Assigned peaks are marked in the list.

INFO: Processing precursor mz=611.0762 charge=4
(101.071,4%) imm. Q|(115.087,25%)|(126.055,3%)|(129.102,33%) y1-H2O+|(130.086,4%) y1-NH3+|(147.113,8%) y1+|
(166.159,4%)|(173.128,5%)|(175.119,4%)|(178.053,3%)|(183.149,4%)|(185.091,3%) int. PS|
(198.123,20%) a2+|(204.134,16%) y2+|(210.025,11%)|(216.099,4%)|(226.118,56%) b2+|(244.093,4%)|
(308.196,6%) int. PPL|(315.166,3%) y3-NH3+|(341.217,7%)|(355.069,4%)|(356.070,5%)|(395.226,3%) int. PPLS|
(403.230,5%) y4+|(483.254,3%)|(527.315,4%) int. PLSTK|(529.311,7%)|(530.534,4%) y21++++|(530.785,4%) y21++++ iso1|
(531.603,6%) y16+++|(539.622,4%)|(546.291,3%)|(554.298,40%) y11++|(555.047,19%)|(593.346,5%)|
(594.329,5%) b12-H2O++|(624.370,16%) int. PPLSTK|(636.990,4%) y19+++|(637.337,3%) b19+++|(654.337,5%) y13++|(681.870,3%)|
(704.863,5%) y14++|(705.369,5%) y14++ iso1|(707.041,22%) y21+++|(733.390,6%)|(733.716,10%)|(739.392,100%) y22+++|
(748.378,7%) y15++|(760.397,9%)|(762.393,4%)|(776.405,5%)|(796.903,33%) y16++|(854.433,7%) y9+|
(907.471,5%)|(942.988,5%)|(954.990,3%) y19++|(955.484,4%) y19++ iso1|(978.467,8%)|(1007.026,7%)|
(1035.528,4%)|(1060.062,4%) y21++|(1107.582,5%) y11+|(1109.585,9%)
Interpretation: PQPPLSTKPSTAEPRPPAGEAQGK, high, 99%
Modified residues: none
Error: +1.9 ppm
Cleavages seen: 13 of 23
Observed mass: 2440.276 Da
Order taken from the database: P1-Q2, P4-L5, S6-K8, A12-E13, P14-R15, P16-G19, A21-Q22

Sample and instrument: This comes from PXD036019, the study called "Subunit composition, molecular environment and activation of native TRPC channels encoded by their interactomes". Species listed for the study: Mus musculus and Rattus norvegicus. The protease here was trypsin.